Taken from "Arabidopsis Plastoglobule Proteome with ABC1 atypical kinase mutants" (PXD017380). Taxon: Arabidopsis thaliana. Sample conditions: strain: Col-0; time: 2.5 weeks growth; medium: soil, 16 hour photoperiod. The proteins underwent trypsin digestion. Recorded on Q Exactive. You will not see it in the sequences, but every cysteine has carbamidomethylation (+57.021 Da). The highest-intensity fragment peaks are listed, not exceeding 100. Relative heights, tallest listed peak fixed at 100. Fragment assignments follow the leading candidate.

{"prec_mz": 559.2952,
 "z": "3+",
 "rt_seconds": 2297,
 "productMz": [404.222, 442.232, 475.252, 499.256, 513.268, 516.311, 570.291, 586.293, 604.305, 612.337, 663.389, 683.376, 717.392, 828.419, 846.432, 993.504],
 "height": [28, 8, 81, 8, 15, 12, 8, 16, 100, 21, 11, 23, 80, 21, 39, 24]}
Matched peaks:
  404.222 y3
  442.232 b4
  513.268 b5
  586.293 y5-H2O
  604.305 y5
  612.337 b6
  683.376 b7
  717.392 y6
  828.419 y7-H2O
  846.432 y7
  993.504 y8
What it could be:
  LAEQAVAFELEATQR [confident]
Molecular formula: C73H118N20O25
Theoretical neutral mass: 1674.8577 Da
Precursor error: +3.6 ppm
Cleavages seen: 8 of 14
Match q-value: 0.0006
Measured neutral mass: 1674.864 Da